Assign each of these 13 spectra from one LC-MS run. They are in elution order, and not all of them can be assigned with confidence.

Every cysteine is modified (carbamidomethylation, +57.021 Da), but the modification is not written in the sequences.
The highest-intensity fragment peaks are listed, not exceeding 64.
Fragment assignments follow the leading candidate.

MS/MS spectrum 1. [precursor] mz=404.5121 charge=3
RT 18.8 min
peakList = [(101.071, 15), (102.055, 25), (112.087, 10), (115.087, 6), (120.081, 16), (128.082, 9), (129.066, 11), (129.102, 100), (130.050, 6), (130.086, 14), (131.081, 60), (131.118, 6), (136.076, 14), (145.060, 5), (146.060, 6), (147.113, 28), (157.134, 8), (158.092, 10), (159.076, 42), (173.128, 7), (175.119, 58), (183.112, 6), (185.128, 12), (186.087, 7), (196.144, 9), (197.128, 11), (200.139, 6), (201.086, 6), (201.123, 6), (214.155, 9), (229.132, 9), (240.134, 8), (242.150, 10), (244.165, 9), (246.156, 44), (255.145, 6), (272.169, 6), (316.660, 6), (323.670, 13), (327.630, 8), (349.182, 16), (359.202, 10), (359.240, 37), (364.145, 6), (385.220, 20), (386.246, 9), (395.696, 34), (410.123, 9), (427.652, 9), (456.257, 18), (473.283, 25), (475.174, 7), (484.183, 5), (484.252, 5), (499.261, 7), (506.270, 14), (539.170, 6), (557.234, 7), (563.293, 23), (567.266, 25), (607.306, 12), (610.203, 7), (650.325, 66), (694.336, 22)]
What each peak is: y1 +R at 175.119, y2 +A at 246.156, y3 +I at 359.240, y4 +N at 473.283, b3 +VKE[Cation:Fe] at 410.123, b4 +E at 539.170, b5 +A at 610.203, y1-NH3 at 158.092, y2-NH3 at 229.132, y4-NH3 at 456.257, b8-NH3 2+ at 475.174, imm E at 102.055, imm R-NH3 at 112.087
Potential peptides:
#1 VKEEAENIAR and an iron(III) ion in place of three protons (+52.911 Da), position not fixed by the fragments | strong, 90%

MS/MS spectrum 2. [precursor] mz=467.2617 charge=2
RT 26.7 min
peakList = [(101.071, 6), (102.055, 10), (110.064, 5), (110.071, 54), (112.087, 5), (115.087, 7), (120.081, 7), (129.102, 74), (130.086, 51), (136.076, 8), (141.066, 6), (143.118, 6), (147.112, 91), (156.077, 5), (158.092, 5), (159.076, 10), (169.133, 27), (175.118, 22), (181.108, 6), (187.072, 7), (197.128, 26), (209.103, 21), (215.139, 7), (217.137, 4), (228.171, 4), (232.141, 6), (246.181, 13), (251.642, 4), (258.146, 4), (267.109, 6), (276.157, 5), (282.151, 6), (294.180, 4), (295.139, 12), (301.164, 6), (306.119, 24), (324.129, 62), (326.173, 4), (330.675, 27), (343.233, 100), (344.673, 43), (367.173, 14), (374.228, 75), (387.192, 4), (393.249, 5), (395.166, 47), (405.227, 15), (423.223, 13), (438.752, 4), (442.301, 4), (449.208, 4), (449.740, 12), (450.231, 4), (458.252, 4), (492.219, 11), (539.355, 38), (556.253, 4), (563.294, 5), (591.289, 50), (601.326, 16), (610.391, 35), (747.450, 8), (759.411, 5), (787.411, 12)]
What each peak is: y1 +K at 147.112, y2 +V at 246.181, y3 +P at 343.233, y4 +V at 442.301, y5 +P at 539.355, y6 +A at 610.391, y7 +H at 747.450, y7 2+ at 374.228, y8 2+ +E at 438.752, b2 +GE at 187.072, b3 +H at 324.129, b4 +A at 395.166, b5 +P at 492.219, b6 +V at 591.289, b7 2+ +P at 344.673, b8 +V at 787.411, y1-H2O at 129.102, y1-NH3 at 130.086, y2-H2O at 228.171, b3-H2O at 306.119, a2 at 159.076, a4 at 367.173, a6 at 563.294, a8 at 759.411, p-H2O 2+ at 458.252, internal PV-CO at 169.133, internal HA-CO at 181.108, internal PV at 197.128, internal HA at 209.103, internal EH at 267.109, internal PVP at 294.180, internal PVPV at 393.249, internal HAPV at 405.227, imm E at 102.055, imm H at 110.071
Potential peptides:
#1 GEHAPVPVK | very strong, 99%

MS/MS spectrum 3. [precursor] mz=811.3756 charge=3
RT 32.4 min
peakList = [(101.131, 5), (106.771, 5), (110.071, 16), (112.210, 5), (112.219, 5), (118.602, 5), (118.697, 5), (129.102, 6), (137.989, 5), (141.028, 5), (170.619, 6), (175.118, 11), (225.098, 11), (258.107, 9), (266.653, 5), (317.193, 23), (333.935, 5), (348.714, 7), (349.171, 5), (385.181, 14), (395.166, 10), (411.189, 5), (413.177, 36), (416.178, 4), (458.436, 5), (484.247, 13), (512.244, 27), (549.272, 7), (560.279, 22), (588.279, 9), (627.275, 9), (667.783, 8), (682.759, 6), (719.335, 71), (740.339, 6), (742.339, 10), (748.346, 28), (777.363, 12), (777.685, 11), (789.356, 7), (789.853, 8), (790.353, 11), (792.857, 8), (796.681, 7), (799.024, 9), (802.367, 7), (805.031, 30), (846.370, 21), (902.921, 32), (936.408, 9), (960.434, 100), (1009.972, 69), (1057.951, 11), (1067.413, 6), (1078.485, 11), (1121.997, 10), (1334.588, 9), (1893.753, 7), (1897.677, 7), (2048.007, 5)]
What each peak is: y1 +R at 175.118, y3 +AA at 317.193, y5 +QD at 560.279, y13 at 1334.588, y13 2+ at 667.783, y15 2+ +SR at 789.356, y16 2+ +N at 846.370, y17 2+ +L at 902.921, y18 2+ +D at 960.434, y19 2+ +V at 1009.972, y20 2+ +H at 1078.485, y20 3+ at 719.335, y21 2+ +S at 1121.997, y21 3+ at 748.346, b4 at 413.177, b5 +V at 512.244, b6 +D at 627.275, b10 2+ at 549.272, b18 2+ at 936.408, b20 2+ +QD at 1057.951, b3-H2O at 258.107, b4-H2O at 395.166, a4 at 385.181, a5 at 484.247, p-H2O 3+ at 805.031, internal SH at 225.098, imm H at 110.071, y15 2+ isotope at 789.853, y15 2+ 2nd isotope at 790.353
Potential peptides:
#1 TSSHVDLNSRPESTSSADQDAAR as its M+1 isotope | very strong, 99%

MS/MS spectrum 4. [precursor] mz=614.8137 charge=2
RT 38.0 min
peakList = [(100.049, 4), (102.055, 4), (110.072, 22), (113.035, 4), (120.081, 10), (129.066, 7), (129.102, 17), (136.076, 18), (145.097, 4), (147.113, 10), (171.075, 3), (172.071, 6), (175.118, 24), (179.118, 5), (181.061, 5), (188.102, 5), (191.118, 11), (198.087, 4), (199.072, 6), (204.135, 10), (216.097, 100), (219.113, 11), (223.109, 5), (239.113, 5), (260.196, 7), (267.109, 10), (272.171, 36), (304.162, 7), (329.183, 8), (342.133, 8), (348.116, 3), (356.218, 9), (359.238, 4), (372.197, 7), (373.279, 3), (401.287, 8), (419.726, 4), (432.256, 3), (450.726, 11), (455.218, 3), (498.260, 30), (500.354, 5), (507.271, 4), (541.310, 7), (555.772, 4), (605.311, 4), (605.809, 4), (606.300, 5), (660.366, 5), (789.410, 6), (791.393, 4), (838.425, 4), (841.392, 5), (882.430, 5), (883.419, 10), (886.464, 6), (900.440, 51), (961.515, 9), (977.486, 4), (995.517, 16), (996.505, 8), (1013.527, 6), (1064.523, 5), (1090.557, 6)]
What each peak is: nothing assigned
Potential peptides: unidentified

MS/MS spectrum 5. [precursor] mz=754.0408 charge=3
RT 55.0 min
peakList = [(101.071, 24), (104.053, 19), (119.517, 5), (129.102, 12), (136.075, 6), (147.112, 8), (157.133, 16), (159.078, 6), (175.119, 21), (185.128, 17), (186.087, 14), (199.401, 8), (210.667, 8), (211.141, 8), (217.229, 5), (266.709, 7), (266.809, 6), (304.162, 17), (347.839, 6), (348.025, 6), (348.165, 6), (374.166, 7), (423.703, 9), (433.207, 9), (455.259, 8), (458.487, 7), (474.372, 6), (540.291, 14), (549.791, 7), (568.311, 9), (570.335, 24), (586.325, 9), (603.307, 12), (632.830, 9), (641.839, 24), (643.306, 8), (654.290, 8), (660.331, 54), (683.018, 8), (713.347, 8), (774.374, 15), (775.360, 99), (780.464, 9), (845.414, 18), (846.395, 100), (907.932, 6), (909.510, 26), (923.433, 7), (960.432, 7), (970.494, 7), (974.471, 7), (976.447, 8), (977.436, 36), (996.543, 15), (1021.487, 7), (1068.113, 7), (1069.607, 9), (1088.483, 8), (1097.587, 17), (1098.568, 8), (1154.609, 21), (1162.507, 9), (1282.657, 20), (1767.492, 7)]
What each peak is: y1 +R at 175.119, y2 +E at 304.162, y3 +E at 433.207, y5 +GL at 603.307, y6 +G at 660.331, y7 +N[Deamidated] at 775.360, y8 +A at 846.395, y8 2+ at 423.703, y9 +M at 977.436, y11 +GQ at 1162.507, y17 2+ at 923.433, b2 +LA at 185.128, b5 +QTR at 570.335, b7 +PL at 780.464, b8 +E at 909.510, b8 2+ at 455.259, b9 +S at 996.543, b10 +T at 1097.587, b11 +G at 1154.609, b12 +Q at 1282.657, b12 2+ at 641.839, y6-NH3 at 643.306, y10-NH3 at 1088.483, b10-H2O 2+ at 540.291, b12-H2O 2+ at 632.830, a2 at 157.133, internal TG at 159.078, internal GQ at 186.087, internal PL at 211.141, internal STGQ at 374.166, imm Q at 101.071, imm M at 104.053
Potential peptides:
#1 LAQTRPLESTGQMAN[Deamidated]GGLEER as its M+1 isotope | strong, 90%

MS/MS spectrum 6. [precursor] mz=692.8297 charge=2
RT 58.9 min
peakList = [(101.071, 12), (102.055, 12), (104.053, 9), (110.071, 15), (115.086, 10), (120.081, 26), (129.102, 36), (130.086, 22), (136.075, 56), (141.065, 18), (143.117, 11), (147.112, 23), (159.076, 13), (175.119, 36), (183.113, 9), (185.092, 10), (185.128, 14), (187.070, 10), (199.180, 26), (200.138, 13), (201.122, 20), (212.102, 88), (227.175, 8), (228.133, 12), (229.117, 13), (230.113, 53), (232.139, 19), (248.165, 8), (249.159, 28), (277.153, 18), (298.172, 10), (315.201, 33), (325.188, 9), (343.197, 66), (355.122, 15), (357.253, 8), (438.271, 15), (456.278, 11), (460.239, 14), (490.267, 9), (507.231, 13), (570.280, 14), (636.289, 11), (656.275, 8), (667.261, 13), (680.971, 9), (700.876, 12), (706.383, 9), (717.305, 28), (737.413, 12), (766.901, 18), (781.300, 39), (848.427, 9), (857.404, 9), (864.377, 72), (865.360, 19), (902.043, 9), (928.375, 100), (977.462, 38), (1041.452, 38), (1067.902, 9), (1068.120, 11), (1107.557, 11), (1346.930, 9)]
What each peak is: y1 +R at 175.119, y2 +G at 232.139, y4 +QM[Oxidation] at 507.231, y5 +C at 667.261, y6 +N at 781.300, y7 +F at 928.375, y8 +I at 1041.452, b2 +GT at 159.076, b3 +A at 230.113, b4 +L at 343.197, b5 +I at 456.278, y6-CH4SO at 717.305, y7-CH4SO at 864.377, y8-CH4SO at 977.462, b2-H2O at 141.065, b3-H2O at 212.102, b4-H2O at 325.188, b5-H2O at 438.271, a4 at 315.201, internal AL at 185.128, internal LI-CO at 199.180, internal LI at 227.175, imm Q at 101.071, imm M at 104.053, imm F at 120.081
Potential peptides:
#1 GTALIFNCQM[Oxidation]GR as its M+1 isotope | very strong, 99%

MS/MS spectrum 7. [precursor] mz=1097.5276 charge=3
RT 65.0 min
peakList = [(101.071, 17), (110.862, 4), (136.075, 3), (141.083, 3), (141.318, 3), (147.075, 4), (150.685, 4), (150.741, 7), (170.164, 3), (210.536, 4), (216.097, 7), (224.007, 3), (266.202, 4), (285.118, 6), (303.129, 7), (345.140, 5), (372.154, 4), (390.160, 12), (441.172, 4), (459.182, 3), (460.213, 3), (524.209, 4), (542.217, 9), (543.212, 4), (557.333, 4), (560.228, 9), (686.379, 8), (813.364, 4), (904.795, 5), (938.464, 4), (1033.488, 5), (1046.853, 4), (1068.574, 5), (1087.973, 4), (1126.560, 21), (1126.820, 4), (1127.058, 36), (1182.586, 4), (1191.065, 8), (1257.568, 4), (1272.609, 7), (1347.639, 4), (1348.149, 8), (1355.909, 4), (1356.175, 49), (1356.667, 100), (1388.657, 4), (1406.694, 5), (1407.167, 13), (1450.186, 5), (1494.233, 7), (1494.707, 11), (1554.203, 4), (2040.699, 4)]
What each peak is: y5 at 557.333, y6 +E at 686.379, y12 at 1356.667, y20 2+ at 1126.560, y24 2+ at 1356.175, y25 2+ +T at 1406.694, y26 2+ +S at 1450.186, b3 +SSQ at 303.129, b4 +S at 390.160, y24-NH3 2+ at 1347.639, b3-H2O at 285.118, b4-H2O at 372.154, b5-H2O at 459.182, b6-H2O at 560.228, a2 at 147.075, internal SQ at 216.097, internal PAYQ at 460.213, imm Q at 101.071, imm Y at 136.075, y20 2+ isotope at 1127.058, y24-NH3 2+ isotope at 1348.149
Potential peptides:
#1 SSQSSTPAYQPVTMRPVDVPEETDEGPQKK as its M+2 isotope | moderate, 80%
#2 SSQSSTPAYQ[Deamidated]PVTMRPVDVPEETDEGPQKK as its M+1 isotope | very weak, 5%

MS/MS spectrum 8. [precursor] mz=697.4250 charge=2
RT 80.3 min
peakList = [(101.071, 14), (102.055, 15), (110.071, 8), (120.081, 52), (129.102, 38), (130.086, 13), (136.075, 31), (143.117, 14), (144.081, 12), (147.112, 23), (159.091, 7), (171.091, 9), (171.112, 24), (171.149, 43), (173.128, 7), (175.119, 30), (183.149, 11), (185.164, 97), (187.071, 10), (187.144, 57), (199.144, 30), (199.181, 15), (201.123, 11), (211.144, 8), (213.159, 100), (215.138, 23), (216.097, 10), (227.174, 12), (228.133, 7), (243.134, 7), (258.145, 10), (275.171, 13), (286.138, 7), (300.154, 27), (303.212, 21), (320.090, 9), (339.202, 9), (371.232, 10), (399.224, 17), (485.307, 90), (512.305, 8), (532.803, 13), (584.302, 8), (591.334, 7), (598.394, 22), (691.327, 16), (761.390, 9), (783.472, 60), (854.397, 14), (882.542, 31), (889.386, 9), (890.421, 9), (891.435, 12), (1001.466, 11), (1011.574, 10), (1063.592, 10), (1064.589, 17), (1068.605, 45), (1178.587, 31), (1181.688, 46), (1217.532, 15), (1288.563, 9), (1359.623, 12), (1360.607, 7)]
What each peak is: y1 +K at 147.112, y2 +Q at 275.171, y4 +PI at 485.307, y5 +L at 598.394, y7 +GQ at 783.472, y8 +V at 882.542, y9 +E at 1011.574, y10 +G at 1068.605, y11 +L at 1181.688, b2 +IV at 213.159, b5 +LGE at 512.305, y1-H2O at 129.102, y1-NH3 at 130.086, y2-NH3 at 258.145, y3-NH3 at 371.232, a2 at 185.164, internal LG-CO at 143.117, internal LG at 171.112, internal LP-CO at 183.149, internal GE at 187.071, internal LP at 211.144, internal GEV at 286.138, internal LGE at 300.154, internal QLP at 339.202, internal VLGE at 399.224, imm Q at 101.071, imm E at 102.055
Potential peptides:
#1 IVLGEVGQLPIQK | very strong, 99%

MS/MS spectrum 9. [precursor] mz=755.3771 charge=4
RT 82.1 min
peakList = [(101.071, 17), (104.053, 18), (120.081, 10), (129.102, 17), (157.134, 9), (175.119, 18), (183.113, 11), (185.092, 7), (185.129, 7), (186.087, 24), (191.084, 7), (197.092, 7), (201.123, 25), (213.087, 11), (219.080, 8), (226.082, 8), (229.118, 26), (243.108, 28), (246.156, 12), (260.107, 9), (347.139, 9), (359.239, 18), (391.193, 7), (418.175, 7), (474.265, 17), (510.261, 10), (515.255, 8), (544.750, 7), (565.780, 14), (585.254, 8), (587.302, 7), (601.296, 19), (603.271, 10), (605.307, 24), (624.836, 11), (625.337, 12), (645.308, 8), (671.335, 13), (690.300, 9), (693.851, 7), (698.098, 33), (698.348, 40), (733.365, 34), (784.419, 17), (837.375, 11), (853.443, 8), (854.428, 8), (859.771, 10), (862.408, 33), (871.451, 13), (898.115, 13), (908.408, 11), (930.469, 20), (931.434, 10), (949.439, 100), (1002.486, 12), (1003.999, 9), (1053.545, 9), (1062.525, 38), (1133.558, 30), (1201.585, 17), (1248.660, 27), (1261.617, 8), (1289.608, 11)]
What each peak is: y1 +R at 175.119, y3 +ES at 391.193, y5 +PD at 603.271, y6 +S at 690.300, y7 +F at 837.375, y8 +A at 908.408, y12 at 1289.608, y12 2+ at 645.308, y18 2+ at 1003.999, y19 2+ +V at 1053.545, y24 3+ at 859.771, y25 3+ +D at 898.115, y26 3+ +P at 930.469, y26 4+ at 698.098, b2 +ID at 229.118, y5-H2O at 585.254, y22-NH3 2+ at 1201.585, a2 at 201.123, imm Q at 101.071, imm F at 120.081, y26 4+ isotope at 698.348
Potential peptides:
#1 IDPDGTVDVVADKFQKPNGLAFSPDESR as its M+1 isotope | strong, 90%

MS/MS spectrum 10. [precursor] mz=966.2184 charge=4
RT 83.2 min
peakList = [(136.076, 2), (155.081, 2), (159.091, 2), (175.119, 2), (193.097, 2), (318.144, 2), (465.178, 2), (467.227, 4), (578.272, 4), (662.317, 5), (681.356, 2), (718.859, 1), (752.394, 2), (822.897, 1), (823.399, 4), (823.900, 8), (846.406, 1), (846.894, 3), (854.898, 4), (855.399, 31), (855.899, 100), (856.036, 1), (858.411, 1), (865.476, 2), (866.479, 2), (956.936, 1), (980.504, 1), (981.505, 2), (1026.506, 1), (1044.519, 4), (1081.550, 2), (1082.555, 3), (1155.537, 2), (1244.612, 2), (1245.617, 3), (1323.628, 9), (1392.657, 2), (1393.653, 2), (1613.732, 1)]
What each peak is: y1 +R at 175.119, y11 at 1155.537, y11 2+ at 578.272, y13 +PA at 1323.628, y13 2+ at 662.317, y14 2+ +I at 718.859, b8 at 858.411, b10 +SV at 1044.519, y16-H2O 2+ at 846.406, y16-NH3 2+ at 846.894, b10-H2O at 1026.506, imm Y at 136.076, imm W at 159.091
Potential peptides:
#1 LTAEKDEASVPLSTYSGDLSSSWIPAPEASASDVHSR as its M+1 isotope | weak, 60%
#2 other | weak, 40%

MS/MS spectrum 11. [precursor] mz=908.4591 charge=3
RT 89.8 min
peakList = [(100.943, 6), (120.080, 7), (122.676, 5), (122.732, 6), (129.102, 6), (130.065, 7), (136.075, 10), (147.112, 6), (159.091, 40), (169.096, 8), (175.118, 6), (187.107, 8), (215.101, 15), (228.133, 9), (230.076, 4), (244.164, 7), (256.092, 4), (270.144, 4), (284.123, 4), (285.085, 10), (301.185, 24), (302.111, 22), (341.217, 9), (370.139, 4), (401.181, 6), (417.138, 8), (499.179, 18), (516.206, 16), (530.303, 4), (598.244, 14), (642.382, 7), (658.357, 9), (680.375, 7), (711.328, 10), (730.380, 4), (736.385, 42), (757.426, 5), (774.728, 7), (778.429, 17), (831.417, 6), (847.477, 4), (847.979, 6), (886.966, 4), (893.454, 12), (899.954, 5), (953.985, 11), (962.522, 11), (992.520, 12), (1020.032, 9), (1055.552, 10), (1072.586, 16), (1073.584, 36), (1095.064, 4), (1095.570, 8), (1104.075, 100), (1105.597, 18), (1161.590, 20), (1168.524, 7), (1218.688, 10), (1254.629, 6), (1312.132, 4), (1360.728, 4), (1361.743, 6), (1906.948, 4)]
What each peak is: y1 +K at 147.112, y2 +P at 244.164, y3 +G at 301.185, y6 +LLD at 642.382, y15 2+ at 847.477, y17 2+ +TE at 962.522, y18 2+ +D at 1020.032, y19 2+ +A at 1055.552, y20 2+ +P at 1104.075, y21 2+ +D at 1161.590, y21 3+ at 774.728, y22 2+ +W at 1254.629, y23 2+ +D at 1312.132, b2 +VD at 215.101, b3 +W at 401.181, b4 +D at 516.206, y1-H2O at 129.102, y20-H2O 2+ at 1095.064, y20-NH3 2+ at 1095.570, a2 at 187.107, internal PA at 169.096, internal DPA at 284.123, internal DW at 302.111, internal DWD at 417.138, imm W at 159.091, y15 2+ isotope at 847.979
Potential peptides:
#1 VDWDPADTEAELLKRPEDLLDGPK as its M+1 isotope | very strong, 99%

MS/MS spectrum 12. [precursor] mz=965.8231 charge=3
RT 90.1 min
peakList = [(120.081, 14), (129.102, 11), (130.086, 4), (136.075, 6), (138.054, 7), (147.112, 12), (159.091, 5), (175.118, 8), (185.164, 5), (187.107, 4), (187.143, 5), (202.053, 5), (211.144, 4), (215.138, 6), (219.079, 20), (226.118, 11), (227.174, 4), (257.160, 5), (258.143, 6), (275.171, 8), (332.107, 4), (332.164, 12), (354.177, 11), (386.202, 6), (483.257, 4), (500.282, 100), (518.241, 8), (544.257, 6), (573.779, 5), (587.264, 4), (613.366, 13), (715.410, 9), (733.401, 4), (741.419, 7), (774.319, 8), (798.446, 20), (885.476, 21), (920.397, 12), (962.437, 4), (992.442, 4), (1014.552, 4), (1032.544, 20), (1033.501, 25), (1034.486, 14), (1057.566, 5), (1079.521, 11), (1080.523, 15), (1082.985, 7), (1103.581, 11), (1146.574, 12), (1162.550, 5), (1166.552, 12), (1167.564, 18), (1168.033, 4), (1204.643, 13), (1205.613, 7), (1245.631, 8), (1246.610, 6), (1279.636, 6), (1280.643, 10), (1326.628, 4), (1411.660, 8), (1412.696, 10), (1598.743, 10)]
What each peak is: y1 +K at 147.112, y2 +Q at 275.171, y4 +PQ at 500.282, y5 +L at 613.366, y7 +GA at 741.419, y8 +G at 798.446, y9 +S at 885.476, y10 +F at 1032.544, y11 +A at 1103.581, b8 at 920.397, b10 +IL at 1146.574, b10 2+ at 573.779, b11 +V at 1245.631, y1-H2O at 129.102, y1-NH3 at 130.086, y2-H2O at 257.160, y2-NH3 at 258.143, y3-NH3 at 386.202, y4-NH3 at 483.257, internal LT-CO at 187.143, internal LP at 211.144, internal LT at 215.138, internal PQ at 226.118, internal IL at 227.174, internal DTD at 332.107, internal PQQ at 354.177, imm F at 120.081
Potential peptides:
#1 GEFKEDDVILVDTDLTAFSGGALPQQK as its M+2 isotope | very strong, 99%

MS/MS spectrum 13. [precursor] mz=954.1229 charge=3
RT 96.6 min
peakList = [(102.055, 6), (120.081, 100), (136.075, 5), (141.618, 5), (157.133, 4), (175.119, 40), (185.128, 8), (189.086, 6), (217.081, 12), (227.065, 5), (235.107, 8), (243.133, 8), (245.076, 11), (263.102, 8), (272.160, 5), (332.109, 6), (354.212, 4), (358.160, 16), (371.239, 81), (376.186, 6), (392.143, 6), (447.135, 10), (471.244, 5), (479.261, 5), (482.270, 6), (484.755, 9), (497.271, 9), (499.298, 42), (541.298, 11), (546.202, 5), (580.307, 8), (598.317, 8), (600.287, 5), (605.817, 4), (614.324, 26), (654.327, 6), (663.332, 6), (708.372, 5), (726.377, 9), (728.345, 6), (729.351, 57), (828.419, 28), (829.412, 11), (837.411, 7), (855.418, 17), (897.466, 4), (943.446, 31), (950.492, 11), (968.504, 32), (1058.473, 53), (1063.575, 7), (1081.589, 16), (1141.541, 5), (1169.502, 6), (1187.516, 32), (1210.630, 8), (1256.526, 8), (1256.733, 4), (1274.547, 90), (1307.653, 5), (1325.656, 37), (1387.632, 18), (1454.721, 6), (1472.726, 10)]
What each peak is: y1 +R at 175.119, y3 +PV at 371.239, y4 +Q at 499.298, y5 +D at 614.324, y6 +D at 729.351, y7 +V at 828.419, y8 +D at 943.446, y9 +D at 1058.473, y10 +E at 1187.516, y11 +S at 1274.547, y12 +L at 1387.632, b2 +LA at 185.128, b3 +S at 272.160, b6 +GPA at 497.271, b7 +T at 598.317, b8 +Q at 726.377, b9 +E at 855.418, b10 +L at 968.504, b11 +L at 1081.589, b12 +E at 1210.630, b13 +D at 1325.656, b14 +F at 1472.726, y3-NH3 at 354.212, y4-NH3 at 482.270, y10-H2O at 1169.502, y11-H2O at 1256.526, b6-H2O at 479.261, b7-H2O at 580.307, b8-H2O at 708.372, b9-H2O at 837.411, b10-H2O at 950.492, b11-H2O at 1063.575, b13-H2O at 1307.653, b14-H2O at 1454.721, a2 at 157.133, internal SE-CO at 189.086, internal SE at 217.081, internal ED-H2O at 227.065, internal DF-CO at 235.107, internal EL at 243.133, internal ED at 245.076, internal DF at 263.102, internal SED at 332.109, internal LED at 358.160, internal DFL at 376.186, internal EDF at 392.143, internal SEDD at 447.135, internal LLED at 471.244, imm E at 102.055, imm F at 120.081
Potential peptides:
#1 LASGPATQELLEDFLSEDDVDDQPVR as its M+1 isotope | very strong, 99%

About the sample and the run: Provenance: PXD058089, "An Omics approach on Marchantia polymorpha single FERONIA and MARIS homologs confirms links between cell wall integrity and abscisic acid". The origin of the sample is Marchantia polymorpha. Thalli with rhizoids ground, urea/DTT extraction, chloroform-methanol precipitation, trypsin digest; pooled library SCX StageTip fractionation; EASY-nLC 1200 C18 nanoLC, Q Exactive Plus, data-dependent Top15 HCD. Enzyme used for proteolysis: trypsin. Spectra from Q Exactive Plus, fragmentation method HCD.